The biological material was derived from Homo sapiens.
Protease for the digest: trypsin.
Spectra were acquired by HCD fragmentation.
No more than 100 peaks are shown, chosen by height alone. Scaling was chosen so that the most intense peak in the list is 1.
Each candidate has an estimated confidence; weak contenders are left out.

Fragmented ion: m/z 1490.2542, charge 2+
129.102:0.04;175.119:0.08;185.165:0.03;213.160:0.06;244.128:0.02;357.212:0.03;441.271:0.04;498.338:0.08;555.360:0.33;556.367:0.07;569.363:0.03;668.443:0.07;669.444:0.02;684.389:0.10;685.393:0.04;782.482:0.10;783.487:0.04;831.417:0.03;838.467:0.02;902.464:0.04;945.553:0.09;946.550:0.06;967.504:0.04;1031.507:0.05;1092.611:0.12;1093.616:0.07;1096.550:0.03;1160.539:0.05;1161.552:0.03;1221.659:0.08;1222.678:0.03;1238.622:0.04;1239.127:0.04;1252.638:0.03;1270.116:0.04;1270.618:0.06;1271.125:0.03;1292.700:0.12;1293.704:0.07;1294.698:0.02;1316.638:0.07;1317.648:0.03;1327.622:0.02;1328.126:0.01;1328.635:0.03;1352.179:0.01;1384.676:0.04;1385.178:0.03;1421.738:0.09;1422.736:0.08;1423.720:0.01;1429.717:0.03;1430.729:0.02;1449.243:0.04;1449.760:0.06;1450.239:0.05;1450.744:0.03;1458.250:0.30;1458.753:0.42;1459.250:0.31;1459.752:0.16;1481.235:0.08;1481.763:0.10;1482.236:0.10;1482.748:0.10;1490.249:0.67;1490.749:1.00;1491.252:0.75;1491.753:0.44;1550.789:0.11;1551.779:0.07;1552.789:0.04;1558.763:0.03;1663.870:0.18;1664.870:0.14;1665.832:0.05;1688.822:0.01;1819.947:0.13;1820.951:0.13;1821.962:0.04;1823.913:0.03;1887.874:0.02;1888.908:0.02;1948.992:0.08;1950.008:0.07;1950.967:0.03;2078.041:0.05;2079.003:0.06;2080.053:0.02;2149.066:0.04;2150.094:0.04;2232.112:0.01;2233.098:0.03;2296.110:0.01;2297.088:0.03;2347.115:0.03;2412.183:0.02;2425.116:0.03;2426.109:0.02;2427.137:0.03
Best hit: LVLDKDM(+15.99)AEEGVLEEAEFYNIGPLIR
ID confidence: 99%
Other contenders: none close
PTMs: oxidation on M7
Chemical formula: C133H211N31O44S
Intensity explained: 88%
Cleavages seen: 21 of 25
Source protein: BTB/POZ domain-containing protein KCTD17 (KCTD17, Q8N5Z5)
Location: 90-115
Taxon: Homo sapiens
Fragment matches: 1490.749 -> precursor(2+) isotope, 1491.252 -> precursor(2+) 2nd isotope, 1490.249 -> precursor(2+), 1491.753 -> precursor(2+) 3rd isotope, 1458.753 -> precursor-CH4SO(2+) isotope, 555.360 -> y5, 1459.250 -> precursor-CH4SO(2+) 2nd isotope, 1458.250 -> precursor-CH4SO(2+), 1663.870 -> y14, 1459.752 -> precursor-CH4SO(2+) 3rd isotope, 1664.870 -> y14 isotope, 1820.951 -> y16 isotope, 1819.947 -> y16, 1092.611 -> y9, 1292.700 -> y11, 1550.789 -> y13, 684.389 -> b6, 782.482 -> y7, 1421.738 -> y12, 945.553 -> y8, 1422.736 -> y12 isotope, 498.338 -> y4, 1221.659 -> y10, 1948.992 -> y17, 175.119 -> y1, 1481.235 -> precursor-H2O(2+), 556.367 -> y5 isotope, 1950.008 -> y17 isotope, 1316.638 -> b12, 1093.616 -> y9 isotope, 1293.704 -> y11 isotope, 1551.779 -> y13 isotope, 668.443 -> y6, 1270.618 -> y22(2+) isotope, 213.160 -> b2, 946.550 -> y8 isotope, 1160.539 -> b10, 2078.041 -> y18, 1031.507 -> b9, 1270.116 -> y22(2+), 902.464 -> b8, 783.487 -> y7 isotope, 2149.066 -> y19, 1552.789 -> y13 2nd isotope, 1821.962 -> y16 2nd isotope, 441.271 -> b4, 967.504 -> b9-CH4SO, 685.393 -> b6 isotope, 831.417 -> b7, 1252.638 -> b12-CH4SO, 1328.635 -> y23(2+) 2nd isotope, 1271.125 -> y22(2+) 2nd isotope, 1096.550 -> b10-CH4SO, 1317.648 -> b12 isotope, 2425.116 -> b21, 185.165 -> a2, 1558.763 -> b14, 1429.717 -> b13, 357.212 -> int. LDK, 2233.098 -> y20-CH4SO isotope, 1161.552 -> b10 isotope, 569.363 -> b5, 244.128 -> int. DK, 1327.622 -> y23(2+), 2426.109 -> b21 isotope, 1887.874 -> b17, 1430.729 -> b13 isotope, 1294.698 -> y11 2nd isotope, 669.444 -> y6 isotope, 838.467 -> b8-CH4SO, 2296.110 -> y20, 1328.126 -> y23(2+) isotope, 2232.112 -> y20-CH4SO